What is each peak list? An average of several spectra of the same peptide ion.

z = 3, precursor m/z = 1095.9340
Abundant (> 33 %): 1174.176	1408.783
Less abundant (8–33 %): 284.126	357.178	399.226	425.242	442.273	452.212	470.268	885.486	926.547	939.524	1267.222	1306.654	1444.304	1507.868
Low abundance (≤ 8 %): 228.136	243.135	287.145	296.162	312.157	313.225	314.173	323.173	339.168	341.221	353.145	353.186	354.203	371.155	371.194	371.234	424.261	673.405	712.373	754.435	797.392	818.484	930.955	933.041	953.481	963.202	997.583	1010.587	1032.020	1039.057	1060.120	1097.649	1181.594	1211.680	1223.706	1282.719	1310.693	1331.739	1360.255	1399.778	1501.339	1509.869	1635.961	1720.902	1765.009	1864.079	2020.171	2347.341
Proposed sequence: GVELAPGESVPMVGVVEKPKADVAPSNLAIVGR
Est. probability: 99%
Chemical formula: C145H245N39O45S; Calculated monoisotopic mass: 3284.7802 Da; Explained intensity: 71%; Bond coverage: 17 of 32
Fragment assignments:
228.14: internal NL
243.14: internal EL
284.13: internal PGE
296.16: internal ELA-H2O
314.17: internal ELA
341.22: internal AIVG
357.18: internal ADVA
371.16: internal PGES
371.23: a4
399.23: b4
442.27: a5
470.27: b5
754.44: y15++
818.48: y16++
926.55: y9
997.58: y10
1010.59: y20++
1060.12: y21++
1174.18: y23++
1211.68: y12
1223.71: y24++
1267.22: y25++
1282.72: y13
1331.74: y26++
1360.26: y27++
1399.78: y28-H2O++
1408.78: y28++
1444.30: y29++
1507.87: y15
1635.96: y16
1765.01: y17
1864.08: y18
2020.17: y20
2347.34: y23

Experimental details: The biological source of the sample is Escherichia coli. Ion dissociation was performed by HCD.